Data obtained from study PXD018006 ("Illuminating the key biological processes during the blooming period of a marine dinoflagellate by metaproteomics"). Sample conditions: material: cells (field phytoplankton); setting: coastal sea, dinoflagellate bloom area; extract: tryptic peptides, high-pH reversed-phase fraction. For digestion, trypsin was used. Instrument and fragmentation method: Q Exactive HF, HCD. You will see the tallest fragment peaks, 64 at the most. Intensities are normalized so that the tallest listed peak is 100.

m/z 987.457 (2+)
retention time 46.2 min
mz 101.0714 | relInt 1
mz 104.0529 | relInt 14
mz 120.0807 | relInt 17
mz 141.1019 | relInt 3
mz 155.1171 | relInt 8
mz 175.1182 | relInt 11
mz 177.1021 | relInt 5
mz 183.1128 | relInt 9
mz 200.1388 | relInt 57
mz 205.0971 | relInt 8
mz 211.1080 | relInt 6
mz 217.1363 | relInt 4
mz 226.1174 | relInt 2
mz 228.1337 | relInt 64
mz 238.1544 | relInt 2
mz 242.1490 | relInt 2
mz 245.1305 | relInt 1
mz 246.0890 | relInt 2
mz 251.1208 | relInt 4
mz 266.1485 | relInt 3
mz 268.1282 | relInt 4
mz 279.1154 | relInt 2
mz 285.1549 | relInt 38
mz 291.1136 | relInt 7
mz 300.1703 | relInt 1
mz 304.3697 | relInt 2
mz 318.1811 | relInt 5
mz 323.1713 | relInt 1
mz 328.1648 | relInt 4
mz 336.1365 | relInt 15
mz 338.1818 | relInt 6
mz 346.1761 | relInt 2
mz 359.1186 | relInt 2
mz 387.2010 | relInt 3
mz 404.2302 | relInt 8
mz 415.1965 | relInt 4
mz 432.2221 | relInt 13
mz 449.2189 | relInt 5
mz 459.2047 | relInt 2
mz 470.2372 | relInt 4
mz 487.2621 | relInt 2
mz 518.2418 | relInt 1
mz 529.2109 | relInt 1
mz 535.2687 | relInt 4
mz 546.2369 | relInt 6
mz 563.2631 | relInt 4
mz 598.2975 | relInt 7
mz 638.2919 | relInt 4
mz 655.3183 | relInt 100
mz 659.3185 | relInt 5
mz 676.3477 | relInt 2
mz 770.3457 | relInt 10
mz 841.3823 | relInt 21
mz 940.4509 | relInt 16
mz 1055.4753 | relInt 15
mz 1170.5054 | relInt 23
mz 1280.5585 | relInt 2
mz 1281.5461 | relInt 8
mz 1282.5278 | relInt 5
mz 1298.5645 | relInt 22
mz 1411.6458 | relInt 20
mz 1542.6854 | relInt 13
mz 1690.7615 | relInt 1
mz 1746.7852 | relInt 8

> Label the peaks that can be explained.
101.0714	imm. Q
104.0529	imm. M
120.0807	imm. F
175.1182	y1
177.1021	internal-GF-CO
200.1388	a2
205.0971	internal-GF
211.1080	b2-NH3
217.1363	internal-ML-CO
228.1337	b2
242.1490	internal-LQ
245.1305	internal-ML
251.1208	internal-FM-CO
268.1282	b3-NH3
279.1154	internal-FM
285.1549	b3
318.1811	internal-IGF
336.1365	internal-GFM
338.1818	y2
359.1186	internal-QDD
404.2302	a4
415.1965	b4-NH3
432.2221	b4
449.2189	internal-IGFM
535.2687	a5
546.2369	b5-NH3
563.2631	b5
598.2975	y4
638.2919	y5-NH3
655.3183	y5
659.3185	b6-NH3
676.3477	b6
770.3457	y6
841.3823	y7
940.4509	y8
1055.4753	y9
1170.5054	y10
1280.5585	y11-H2O
1281.5461	y11-NH3
1298.5645	y11
1411.6458	y12
1542.6854	y13
1746.7852	y15

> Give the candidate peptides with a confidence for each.
NIGFMLQDDVADGPYYR - 0.99

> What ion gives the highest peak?
The identity of the m/z 655.3183 peak is y5: the last 5 residues (GPYYR), charge 1+.

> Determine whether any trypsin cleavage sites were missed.
It has none.

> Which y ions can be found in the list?
y1, y2, y4, y5, y6, y7, y8, y9, y10, y11, y12, y13 and y15.